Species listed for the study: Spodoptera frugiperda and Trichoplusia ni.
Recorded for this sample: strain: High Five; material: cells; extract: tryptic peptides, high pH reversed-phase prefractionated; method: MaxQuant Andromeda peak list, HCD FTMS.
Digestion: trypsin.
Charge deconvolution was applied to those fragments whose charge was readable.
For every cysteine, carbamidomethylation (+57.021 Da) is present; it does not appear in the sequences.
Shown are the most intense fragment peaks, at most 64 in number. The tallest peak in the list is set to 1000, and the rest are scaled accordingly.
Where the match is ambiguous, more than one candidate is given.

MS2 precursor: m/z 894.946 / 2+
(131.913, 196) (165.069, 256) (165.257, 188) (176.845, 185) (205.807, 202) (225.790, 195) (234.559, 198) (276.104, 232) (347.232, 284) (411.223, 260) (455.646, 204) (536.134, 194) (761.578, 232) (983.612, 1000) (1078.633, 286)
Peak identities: y3 347.232, y9 983.612, b2 276.104, int. PLAE 411.223
Likeliest peptide: M(+15.99)QGGDDWPLAEIISIK
Match confidence: tentative
Observed mass: 1787.877 Da